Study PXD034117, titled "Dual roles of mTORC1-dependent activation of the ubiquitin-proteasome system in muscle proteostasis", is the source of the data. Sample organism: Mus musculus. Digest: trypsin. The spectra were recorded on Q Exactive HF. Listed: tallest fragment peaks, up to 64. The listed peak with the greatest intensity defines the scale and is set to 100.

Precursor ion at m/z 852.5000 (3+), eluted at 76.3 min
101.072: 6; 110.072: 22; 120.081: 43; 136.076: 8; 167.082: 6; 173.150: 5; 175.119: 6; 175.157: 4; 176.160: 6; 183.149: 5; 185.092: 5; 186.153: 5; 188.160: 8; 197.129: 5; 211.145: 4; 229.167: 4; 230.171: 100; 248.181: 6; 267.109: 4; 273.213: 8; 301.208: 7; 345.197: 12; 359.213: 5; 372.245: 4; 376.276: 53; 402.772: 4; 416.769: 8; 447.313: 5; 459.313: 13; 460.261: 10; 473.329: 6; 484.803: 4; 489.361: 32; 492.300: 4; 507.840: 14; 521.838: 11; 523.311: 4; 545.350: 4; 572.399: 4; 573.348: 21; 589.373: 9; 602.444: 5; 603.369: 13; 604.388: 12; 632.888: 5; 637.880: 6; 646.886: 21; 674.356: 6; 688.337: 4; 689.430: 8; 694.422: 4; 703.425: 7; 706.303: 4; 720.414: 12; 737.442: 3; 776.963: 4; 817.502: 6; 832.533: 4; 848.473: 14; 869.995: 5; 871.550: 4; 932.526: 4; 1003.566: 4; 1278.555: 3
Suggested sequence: (tmt)-GTSK(tmt)PIYSLFADNVDLK(tmt) (confidence 0.99)
Modified residues: a TMT 6/10/11-plex tag on the N-terminus, a TMT 6/10/11-plex tag on K4 and a TMT 6/10/11-plex tag on K17
Chemical formula: C109[13C]12H194N23[15N]3O33
Calculated monoisotopic mass: 2554.4615 Da
Precursor error: +6.5 ppm
Cleavages seen: 11 of 16
Source protein: Serine/threonine/tyrosine-interacting-like protein 2 (Styxl2, Q148W8)
Position in protein: 799-815
Measured neutral mass: 2554.478 Da
Fragment assignments:
376.276  y(1)
489.361  y(2)
604.388  y(3)
817.502  y(5)
932.526  y(6)
1003.566  y(7)
832.533  b(4)
416.769  b(4)++
521.838  b(6)++
603.369  b(7)++
646.886  b(8)++
703.425  b(9)++
776.963  b(10)++
869.995  b(12)++
637.880  b(8)-H2O++
694.422  b(9)-H2O++
120.081  Imm-F
136.076  Imm-Y
230.171  tag ion